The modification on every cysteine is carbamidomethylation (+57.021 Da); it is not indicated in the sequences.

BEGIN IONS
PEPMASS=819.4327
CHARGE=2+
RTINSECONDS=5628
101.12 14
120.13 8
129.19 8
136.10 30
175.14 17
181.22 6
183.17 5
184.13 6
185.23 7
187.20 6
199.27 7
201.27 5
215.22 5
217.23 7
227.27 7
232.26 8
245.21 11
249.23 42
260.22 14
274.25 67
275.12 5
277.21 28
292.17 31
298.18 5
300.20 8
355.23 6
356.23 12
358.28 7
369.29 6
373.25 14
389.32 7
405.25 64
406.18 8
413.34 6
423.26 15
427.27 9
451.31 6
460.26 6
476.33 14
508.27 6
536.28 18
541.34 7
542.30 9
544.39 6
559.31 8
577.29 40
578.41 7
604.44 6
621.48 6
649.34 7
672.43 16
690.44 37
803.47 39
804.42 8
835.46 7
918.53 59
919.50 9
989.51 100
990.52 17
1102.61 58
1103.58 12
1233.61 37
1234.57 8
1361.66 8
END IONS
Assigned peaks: 175.14 [y_1 +R]; 274.25 [y_2 +V]; 389.32 [y_3 +D]; 476.33 [y_4 +S]; 577.29 [y_5 +T]; 690.44 [y_6 +I]; 803.47 [y_7 +L]; 918.53 [y_8 +D]; 989.51 [y_9 +A]; 1102.61 [y_10 +L]; 1233.61 [y_11 +M]; 1361.66 [y_12 +Q]; 277.21 [b_2 +IY]; 405.25 [b_3 +Q]; 536.28 [b_4 +M]; 649.34 [b_5 +L]; 835.46 [b_7 +AD]; 559.31 [y_5-H2O]; 672.43 [y_6-H2O]; 249.23 [a_2]; 508.27 [a_4]; 621.48 [a_5]; 136.10 [Imm-Y]; 406.18 [b_3+i]; 578.41 [y_5+i]; 804.42 [y_7+i]; 919.50 [y_8+i]; 990.52 [y_9+i]; 1103.58 [y_10+i]; 1234.57 [y_11+i]
Call: IYQMLADLITSDVR [99%]
Calculated monoisotopic mass: 1636.8494 Da; Mass error: +0.9 ppm; Matched intensity: 73%; Cleavages seen: 12 of 13

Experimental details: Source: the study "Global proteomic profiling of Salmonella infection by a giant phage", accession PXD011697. Source species: Salmonella phage SPN3US. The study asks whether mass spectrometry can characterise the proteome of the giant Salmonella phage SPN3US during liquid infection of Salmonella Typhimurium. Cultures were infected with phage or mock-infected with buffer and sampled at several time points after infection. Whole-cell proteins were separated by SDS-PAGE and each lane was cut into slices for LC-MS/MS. Sample conditions: material: cells; medium: M9CA medium with glucose. The protein sample was treated with trypsin for digestion. Mass spectrometer: Orbitrap Fusion Lumos. Fragment m/z values are accurate only to about 0.5.